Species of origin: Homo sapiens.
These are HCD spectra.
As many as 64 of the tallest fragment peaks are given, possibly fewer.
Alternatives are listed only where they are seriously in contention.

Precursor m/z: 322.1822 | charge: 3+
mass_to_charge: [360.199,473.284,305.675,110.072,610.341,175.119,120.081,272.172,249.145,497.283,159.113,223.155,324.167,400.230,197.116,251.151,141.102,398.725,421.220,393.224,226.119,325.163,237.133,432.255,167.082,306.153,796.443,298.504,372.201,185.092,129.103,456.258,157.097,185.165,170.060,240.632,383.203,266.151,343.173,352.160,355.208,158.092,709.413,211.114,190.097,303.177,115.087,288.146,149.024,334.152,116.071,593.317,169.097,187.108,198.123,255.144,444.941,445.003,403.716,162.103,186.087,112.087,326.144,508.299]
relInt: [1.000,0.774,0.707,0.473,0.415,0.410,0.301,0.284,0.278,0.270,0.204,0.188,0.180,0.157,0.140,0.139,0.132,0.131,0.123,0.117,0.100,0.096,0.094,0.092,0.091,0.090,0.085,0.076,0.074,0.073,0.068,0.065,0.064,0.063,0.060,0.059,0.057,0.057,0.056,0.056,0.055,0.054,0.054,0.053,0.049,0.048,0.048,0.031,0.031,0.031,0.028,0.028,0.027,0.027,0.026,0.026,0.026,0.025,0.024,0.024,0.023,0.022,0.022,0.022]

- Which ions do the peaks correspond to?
  360.20 y3, 473.28 y4, 305.68 y5^2+, 110.07 H immonium, 610.34 y5, 175.12 y1, 159.11 int SV-CO, 223.16 int HI-CO, 324.17 int SVH, 251.15 int HI, 141.10 a2, 398.73 y7^2+, 421.22 int PSVH, 237.13 int VH, 167.08 int PS-H2O, 796.44 y7, 298.50 y8^3+, 185.09 int PS, 456.26 y4-NH3, 157.10 int PS-CO, 266.15 y7^3+, 343.17 y3-NH3, 355.21 y6^2+, 158.09 y1-NH3, 709.41 y6, 303.18 y2, 593.32 y5-NH3, 169.10 b2, 187.11 int SV, 186.09 int GQ, 112.09 R-NH3 immonium

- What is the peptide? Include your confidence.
  APSVHIGQR (99%)